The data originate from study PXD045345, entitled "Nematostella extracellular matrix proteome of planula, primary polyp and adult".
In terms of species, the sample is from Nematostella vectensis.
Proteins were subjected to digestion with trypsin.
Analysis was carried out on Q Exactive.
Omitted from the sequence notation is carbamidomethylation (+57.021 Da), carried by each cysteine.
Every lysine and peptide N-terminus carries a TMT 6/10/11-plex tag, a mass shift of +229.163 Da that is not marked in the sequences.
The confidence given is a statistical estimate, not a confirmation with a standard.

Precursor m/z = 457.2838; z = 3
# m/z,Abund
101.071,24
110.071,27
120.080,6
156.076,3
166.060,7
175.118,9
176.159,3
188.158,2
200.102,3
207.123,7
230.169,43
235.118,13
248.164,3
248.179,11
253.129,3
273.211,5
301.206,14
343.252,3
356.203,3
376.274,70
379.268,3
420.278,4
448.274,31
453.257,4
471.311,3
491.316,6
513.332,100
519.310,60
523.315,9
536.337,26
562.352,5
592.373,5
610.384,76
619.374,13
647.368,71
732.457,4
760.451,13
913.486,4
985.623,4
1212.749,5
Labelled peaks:
376.274: y1 +K
513.332: y2 +H
610.384: y3 +P
301.206: b1 +A
448.274: b2 +F
519.310: b3 +A
647.368: b4 +Q
760.451: b5 +L
592.373: y3-H2O
273.211: a1
420.278: a2
491.316: a3
619.374: a4
732.457: a5
200.102: internal-AQ
207.123: internal-PH-CO
235.118: internal-PH
101.071: Imm-Q
110.071: Imm-H
120.080: Imm-F
230.169: tag ion
Candidate peptides:
  AFAQLPHK (near certain)
Modifications: only the fixed ones | Formula: C59[13C]8H106N14[15N]2O14 | Theoretical neutral mass: 1368.8284 Da | Mass error: +0.9 ppm | Backbone bonds with an ion: 7 of 7 | Protein's organism: Nematostella vectensis